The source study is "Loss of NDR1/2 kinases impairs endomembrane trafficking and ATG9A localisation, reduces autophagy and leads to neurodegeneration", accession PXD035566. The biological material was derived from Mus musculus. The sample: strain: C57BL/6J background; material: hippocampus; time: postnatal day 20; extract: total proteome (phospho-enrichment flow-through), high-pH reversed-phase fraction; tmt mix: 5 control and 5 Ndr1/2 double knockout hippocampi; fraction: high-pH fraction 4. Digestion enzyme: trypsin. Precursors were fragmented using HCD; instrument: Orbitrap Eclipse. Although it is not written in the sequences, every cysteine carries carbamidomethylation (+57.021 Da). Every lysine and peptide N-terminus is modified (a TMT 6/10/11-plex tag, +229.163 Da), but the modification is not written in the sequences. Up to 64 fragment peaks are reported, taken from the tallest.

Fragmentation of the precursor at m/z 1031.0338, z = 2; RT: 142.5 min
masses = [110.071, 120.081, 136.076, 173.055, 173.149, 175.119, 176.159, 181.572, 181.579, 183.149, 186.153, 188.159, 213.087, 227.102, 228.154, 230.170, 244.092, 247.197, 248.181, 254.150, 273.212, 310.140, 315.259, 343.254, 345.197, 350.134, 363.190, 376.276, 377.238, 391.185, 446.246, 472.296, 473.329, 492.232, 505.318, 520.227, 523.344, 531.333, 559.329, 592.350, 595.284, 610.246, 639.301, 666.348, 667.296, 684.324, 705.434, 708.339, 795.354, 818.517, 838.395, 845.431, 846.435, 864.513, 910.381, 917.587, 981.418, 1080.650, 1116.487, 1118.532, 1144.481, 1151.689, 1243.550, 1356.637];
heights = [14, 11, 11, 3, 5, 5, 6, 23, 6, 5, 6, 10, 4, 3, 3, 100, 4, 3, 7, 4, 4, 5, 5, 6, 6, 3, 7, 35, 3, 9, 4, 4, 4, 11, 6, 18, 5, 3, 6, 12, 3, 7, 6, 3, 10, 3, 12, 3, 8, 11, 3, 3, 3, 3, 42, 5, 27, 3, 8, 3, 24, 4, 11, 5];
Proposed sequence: no reliable match
Precursor neutral mass: 2060.053 Da